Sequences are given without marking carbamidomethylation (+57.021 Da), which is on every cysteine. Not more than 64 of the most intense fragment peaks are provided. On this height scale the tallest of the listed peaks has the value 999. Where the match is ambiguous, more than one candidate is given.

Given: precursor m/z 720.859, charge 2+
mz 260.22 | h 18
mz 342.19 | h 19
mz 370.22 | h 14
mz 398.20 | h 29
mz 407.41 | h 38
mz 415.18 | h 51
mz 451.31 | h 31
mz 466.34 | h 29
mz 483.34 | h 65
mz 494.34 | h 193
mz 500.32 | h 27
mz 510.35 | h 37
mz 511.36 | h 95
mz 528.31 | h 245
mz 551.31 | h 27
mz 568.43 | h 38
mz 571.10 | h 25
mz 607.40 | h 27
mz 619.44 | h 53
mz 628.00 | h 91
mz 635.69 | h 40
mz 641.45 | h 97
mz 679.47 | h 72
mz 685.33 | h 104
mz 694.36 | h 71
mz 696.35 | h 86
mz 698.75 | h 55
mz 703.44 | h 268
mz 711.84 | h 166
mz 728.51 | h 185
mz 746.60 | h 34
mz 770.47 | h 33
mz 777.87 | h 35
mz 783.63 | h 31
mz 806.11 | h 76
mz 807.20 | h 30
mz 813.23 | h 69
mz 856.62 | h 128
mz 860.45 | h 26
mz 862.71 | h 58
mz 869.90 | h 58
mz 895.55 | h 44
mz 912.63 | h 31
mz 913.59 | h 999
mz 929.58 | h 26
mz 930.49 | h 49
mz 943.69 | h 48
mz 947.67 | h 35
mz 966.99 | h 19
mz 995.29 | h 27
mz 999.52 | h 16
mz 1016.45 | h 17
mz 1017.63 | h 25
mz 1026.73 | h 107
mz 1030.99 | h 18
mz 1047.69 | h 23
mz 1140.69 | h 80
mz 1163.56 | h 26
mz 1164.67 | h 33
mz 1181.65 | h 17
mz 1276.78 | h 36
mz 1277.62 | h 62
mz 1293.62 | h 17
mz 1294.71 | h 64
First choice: ADNNLGQSFSFIK (0.99)
Chemical formula: C64H97N17O21; Theoretical neutral mass: 1439.7045 Da; Matched intensity: 68%; Cleavages seen: 11 of 12; Measured neutral mass: 1439.703 Da; Residues the ladder does not order: A1-D2
Peak assignments: y2+ at 260.22, b4-NH3+ at 398.20, y3+ at 407.41, b4+ at 415.18, y4+ at 494.34, a5+ at 500.32, b5-H2O+ at 510.35, b5-NH3+ at 511.36, b5+ at 528.31, b6-NH3+ at 568.43, y11++ at 628.00, y5+ at 641.45, y12++ or a7+ at 685.33, b7-NH3+ at 696.35, precursor-H2O++ at 711.84, y6+ at 728.51, y7+ at 856.62, y8-H2O+ at 895.55, y8+ at 913.59, b9-H2O+ at 929.58, b9-NH3+ at 930.49, b10-H2O+ at 1016.45, b10-NH3+ at 1017.63, y9+ at 1026.73, y10+ at 1140.69, b11-H2O+ at 1163.56, b11-NH3+ at 1164.67, b11+ at 1181.65, b12-H2O+ at 1276.78, b12-NH3+ at 1277.62, b12+ at 1294.71

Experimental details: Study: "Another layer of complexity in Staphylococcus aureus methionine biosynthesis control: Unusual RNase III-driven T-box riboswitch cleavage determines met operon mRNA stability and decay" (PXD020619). The sample was sourced from Staphylococcus aureus subsp. aureus str. Newman. Recorded for this sample: strain: Newman; material: cells; medium: chemically defined medium without methionine; treatment: methionine addition after methionine deprivation; dose: 10 mM methionine. The digest was prepared with trypsin. Low-resolution MS/MS; allow 0.5 m/z on fragment masses.